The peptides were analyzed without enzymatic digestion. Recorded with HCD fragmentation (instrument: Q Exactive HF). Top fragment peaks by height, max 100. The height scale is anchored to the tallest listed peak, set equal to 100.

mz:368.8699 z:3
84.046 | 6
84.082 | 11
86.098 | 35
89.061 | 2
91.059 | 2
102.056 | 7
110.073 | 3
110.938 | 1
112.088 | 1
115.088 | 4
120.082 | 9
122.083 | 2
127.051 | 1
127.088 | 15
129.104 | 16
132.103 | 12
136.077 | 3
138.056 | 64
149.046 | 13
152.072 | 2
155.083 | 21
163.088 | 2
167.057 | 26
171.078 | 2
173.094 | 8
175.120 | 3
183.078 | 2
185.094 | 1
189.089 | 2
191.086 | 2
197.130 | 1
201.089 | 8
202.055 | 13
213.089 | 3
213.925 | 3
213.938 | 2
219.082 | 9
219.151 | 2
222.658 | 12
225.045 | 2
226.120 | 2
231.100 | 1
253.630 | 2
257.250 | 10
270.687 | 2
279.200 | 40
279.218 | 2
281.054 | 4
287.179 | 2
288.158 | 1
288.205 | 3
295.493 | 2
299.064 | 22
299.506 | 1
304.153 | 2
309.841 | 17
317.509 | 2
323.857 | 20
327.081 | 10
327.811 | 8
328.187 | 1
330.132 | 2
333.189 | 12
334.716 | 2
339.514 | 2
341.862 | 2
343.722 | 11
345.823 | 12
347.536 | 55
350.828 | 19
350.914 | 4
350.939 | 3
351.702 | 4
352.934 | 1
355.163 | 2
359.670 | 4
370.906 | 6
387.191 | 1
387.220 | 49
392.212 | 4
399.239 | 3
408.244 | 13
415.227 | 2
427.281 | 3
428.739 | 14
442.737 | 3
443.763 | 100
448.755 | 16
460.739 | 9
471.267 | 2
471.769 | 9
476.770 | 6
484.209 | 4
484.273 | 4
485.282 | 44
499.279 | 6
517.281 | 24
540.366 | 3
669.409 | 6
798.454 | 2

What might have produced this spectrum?
* AM(ox)AEEIRRL (0.99)

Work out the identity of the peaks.
y7^2+ (443.763) | precursor-CH4SO^3+ (347.536) | y8-CH4SO^2+ (485.282) | y4^2+ (279.200) | imm(L/I) (86.098) | y8^2+ (517.281) | b2-CH4SO (155.083) | y6^2+ (408.244) | y1 (132.103) | y3^2+ (222.658) | y5^2+ (343.722) | b2 (219.082) | imm(E) (102.056) | imm(E-H2O) (84.046) | y5-NH3 (669.409) | b5-CH4SO (484.209) | y3-NH3 (427.281) | y6-H2O^2+ (399.239) | y4-NH3 (540.366) | y2 (288.205) | b3-CH4SO (226.120) | a2 (191.086) | b4-CH4SO (355.163) | y5-H2O^2+ (334.716) | y4-NH3^2+ (270.687) | y6-NH3 (798.454) | internal-AEE (330.132) | imm(R-NH3) (112.088)

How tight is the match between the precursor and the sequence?
That is an error of +11.0 ppm, since the calculated m/z is 368.8659.